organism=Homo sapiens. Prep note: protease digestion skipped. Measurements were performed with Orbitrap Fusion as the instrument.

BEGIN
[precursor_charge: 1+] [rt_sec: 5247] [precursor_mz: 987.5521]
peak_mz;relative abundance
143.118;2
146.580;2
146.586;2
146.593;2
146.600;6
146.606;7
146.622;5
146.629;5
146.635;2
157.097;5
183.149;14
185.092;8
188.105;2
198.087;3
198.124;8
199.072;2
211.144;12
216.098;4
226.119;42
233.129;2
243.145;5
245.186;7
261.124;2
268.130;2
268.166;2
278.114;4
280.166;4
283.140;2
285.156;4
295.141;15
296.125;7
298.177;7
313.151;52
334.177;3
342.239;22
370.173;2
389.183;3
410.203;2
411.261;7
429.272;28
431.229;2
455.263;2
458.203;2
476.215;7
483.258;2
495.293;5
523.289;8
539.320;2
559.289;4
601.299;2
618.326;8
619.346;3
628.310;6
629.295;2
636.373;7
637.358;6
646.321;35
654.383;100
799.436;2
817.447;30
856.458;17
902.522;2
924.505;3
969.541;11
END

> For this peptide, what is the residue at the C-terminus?
Leucine or isoleucine, i.e. L/I.

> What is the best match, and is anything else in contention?
GLYPQSPLL [99%]

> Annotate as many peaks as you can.
654.38 y6 | 313.15 int(PQS) | 226.12 int(PQ) | 646.32 b6 | 817.45 y7 | 429.27 y4 | 342.24 y3 | 856.46 b8 | 295.14 int(PQS-H2O) | 183.15 int(PL-CO) | 211.14 int(PL) | 969.54 prec-H2O | 618.33 a6 | 185.09 int(SP) | 523.29 int(PQSPL) | 198.12 int(PQ-CO) | 298.18 int(SPL) | 476.22 int(YPQS) | 636.37 y6-H2O | 411.26 y4-H2O | 245.19 y2 | 628.31 b6-H2O | 637.36 y6-NH3 | 157.10 int(SP-CO) | 216.10 int(QS) | 280.17 int(SPL-H2O) | 559.29 b5 | 389.18 int(YPQ) | 334.18 b3 | 198.09 int(QS-H2O) | 143.12 a2 | 629.30 b6-NH3 | 233.13 int(YP-CO) | 539.32 y5-H2O | 410.20 int(PQSP) | 261.12 int(YP) | 431.23 b4 | 188.11 int(QS-CO) | 799.44 y7-H2O

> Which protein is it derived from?
Putative HERC2-like protein 3 (HERC2P3, Q9BVR0), residues 355 to 363; number of other genes with the same peptide: 1.

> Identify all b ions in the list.
b3, b4, b5, b6 and b8.